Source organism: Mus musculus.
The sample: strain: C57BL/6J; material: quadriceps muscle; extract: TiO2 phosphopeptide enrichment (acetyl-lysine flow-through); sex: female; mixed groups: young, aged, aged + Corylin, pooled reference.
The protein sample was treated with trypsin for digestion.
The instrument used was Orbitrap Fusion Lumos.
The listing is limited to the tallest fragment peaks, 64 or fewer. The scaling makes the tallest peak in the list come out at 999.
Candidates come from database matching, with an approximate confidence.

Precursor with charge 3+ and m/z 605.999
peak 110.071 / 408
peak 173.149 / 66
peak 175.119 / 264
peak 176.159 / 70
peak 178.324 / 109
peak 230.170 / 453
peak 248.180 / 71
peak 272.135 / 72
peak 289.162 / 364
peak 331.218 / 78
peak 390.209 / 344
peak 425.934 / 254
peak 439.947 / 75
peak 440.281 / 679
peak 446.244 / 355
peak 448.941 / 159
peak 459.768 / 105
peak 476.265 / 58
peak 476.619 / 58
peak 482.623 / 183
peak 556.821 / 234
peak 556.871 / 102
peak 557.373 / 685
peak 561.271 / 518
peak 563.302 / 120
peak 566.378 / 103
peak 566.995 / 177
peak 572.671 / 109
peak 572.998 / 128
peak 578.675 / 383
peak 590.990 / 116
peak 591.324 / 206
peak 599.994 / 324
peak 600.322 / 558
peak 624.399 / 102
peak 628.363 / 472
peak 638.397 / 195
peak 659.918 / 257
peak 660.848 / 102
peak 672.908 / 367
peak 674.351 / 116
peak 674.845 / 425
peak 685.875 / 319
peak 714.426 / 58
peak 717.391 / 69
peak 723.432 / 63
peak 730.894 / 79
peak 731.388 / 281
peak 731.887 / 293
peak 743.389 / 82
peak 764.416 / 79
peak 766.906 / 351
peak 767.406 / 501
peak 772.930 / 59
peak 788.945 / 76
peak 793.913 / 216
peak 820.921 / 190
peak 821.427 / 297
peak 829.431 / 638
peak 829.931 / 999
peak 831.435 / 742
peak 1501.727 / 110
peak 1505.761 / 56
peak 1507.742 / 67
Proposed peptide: (+229.16)-TDDK(+229.16)K(+229.16)C(+47.98)TNR, probability 0.90
PTMs: a TMT 6/10/11-plex tag on the N-terminus, a TMT 6/10/11-plex tag on K4, a TMT 6/10/11-plex tag on K5 and trioxidation on C6; Elemental formula: C65[13C]12H133N18[15N]3O26S; Share of listed intensity explained: 29%; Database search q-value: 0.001
Ion assignments: y1 at 175.119; intact tag at 230.170; y2-NH3 at 272.135; y2 at 289.162; b1 at 331.218; y3 at 390.209; b2 at 446.244; b4 2+ at 459.768; b3 at 561.271; precursor-H2O 3+ at 599.994; precursor-NH3 3+ at 600.322; y6 2+ at 628.363; b5 2+ at 638.397; y7 2+ at 685.875; y8 2+ at 743.389; b7 2+ at 764.416